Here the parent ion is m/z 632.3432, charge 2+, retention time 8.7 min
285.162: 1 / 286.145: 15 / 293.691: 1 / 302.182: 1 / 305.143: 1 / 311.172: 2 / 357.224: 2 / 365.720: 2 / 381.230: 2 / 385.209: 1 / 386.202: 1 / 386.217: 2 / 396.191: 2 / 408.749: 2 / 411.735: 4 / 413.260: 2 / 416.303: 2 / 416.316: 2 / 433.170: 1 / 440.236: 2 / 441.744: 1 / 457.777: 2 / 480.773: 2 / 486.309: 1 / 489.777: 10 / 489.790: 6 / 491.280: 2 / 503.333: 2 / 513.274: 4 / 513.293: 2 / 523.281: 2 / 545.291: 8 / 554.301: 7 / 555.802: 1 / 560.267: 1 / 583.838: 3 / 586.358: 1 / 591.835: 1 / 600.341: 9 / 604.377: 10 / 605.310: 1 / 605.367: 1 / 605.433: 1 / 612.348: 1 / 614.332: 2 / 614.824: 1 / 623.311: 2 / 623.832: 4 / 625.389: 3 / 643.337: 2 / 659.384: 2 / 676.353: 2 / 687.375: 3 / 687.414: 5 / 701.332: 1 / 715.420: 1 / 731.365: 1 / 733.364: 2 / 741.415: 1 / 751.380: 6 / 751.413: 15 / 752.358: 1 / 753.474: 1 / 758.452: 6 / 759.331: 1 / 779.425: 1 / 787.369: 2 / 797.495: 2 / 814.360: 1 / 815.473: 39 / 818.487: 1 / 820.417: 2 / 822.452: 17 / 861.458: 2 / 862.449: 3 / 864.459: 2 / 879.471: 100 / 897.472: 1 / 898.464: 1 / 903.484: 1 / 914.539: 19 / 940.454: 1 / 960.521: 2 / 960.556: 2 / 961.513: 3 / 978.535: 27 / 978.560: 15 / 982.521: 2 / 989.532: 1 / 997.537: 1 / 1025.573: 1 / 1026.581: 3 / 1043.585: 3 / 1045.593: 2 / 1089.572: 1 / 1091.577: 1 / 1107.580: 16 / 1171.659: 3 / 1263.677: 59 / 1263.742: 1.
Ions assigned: 416.303 (y3); 503.333 (y4); 604.377 (y5); 751.413 (y6); 822.452 (y7); 411.735 (y7^2+); 879.471 (y8); 440.236 (y8^2+); 978.535 (y9); 489.777 (y9^2+); 1107.580 (y10); 554.301 (y10^2+); 286.145 (b3); 385.209 (b4); 513.274 (b6); 486.309 (y4-NH3); 586.358 (y5-H2O); 687.414 (y6-CH4SO); 758.452 (y7-CH4SO); 815.473 (y8-CH4SO); 861.458 (y8-H2O); 862.449 (y8-NH3); 914.539 (y9-CH4SO); 960.521 (y9-H2O); 961.513 (y9-NH3); 457.777 (y9-CH4SO^2+); 480.773 (y9-H2O^2+); 1043.585 (y10-CH4SO); 1089.572 (y10-H2O); 545.291 (y10-H2O^2+); 897.472 (b10-CH4SO); 600.341 (precursor-CH4SO^2+); 623.832 (precursor-NH3^2+); 1263.677 (precursor); 357.224 (internal SLR)
Rank 1: GVEVGAM[Oxidation]TSLRK - 99%
Modified residues: oxidation on M7
Mass error: +5.2 ppm
Explained intensity: 76%
Backbone bonds with an ion: 8 of 11
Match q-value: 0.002
Precursor neutral mass: 1262.672 Da

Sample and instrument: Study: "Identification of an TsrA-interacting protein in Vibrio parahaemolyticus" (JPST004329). Conditions of this sample: organism: Vibrio parahaemolyticus; strain: RIMD2210633. Proteolysis: trypsin.